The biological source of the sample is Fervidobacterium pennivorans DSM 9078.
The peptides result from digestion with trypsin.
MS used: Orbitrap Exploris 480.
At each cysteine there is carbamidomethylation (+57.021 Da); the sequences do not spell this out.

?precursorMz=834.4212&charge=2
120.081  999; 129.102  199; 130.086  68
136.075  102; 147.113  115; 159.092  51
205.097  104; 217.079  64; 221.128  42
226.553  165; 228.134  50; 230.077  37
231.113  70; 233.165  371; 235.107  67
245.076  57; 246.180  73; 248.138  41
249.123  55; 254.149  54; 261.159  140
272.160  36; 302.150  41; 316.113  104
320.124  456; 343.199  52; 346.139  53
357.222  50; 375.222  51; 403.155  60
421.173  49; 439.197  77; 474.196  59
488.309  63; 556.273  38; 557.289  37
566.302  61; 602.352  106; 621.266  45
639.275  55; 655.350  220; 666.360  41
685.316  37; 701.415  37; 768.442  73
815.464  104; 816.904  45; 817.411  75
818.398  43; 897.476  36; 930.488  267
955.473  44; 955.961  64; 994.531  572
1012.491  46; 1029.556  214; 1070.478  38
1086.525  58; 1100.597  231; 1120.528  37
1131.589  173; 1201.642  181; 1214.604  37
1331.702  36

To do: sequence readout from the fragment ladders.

Precursor at m/z 834.4212 and 2+, hence neutral mass 1666.828 Da.

y ladder from the C-terminus, baseline water + proton = 19.018:
y1 147.113: +128.095 = K
y2 246.180: +99.067 = V
y3 375.222: +129.042 = E
y4 488.309: +113.087 = L/I
y5 602.352: +114.043 = N
y6 701.415: +99.063 = V
y7 815.464: +114.049 = N
y8 930.488: +115.024 = D
y9 1029.556: +99.068 = V
y10 1100.597: +71.041 = A
y11 1201.642: +101.045 = T
Delta (MH+ - last y): 466.19 = an unassigned stretch

For the b series, read from the N-terminus and start from a proton (1.007):
b2 205.097: +204.090 = a gap that could be F + G
b3 320.124: +115.027 = D
b(n) 639.275: +319.151 = a gap that could be R + Y

From b 320.124, y 1201.642 and the neutral mass: 147.08 = F

The steps fix {204.090}DFTAVDNVNLEVK, where a mass stands for residues that they leave open. L is written for L/I.

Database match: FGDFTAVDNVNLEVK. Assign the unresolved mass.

204.090 = FG (calculated 204.090)
Whole peptide: calculated 1666.820 Da, measured 1666.828.

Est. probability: 0.99
Annotation:
  147.113 y1
  246.180 y2
  375.222 y3
  488.309 y4
  602.352 y5
  701.415 y6
  815.464 y7
  930.488 y8
  1029.556 y9
  1100.597 y10
  1201.642 y11
  205.097 b2
  320.124 b3
  639.275 b6
  129.102 y1-18
  130.086 y1-17
  621.266 b6-18
  221.128 internal FT-28
  228.134 internal NL
  230.077 internal DN
  231.113 internal FT-18
  249.123 internal FT
  254.149 internal TAV-18
  272.160 internal TAV
  421.173 internal GDFT
  120.081 imm. F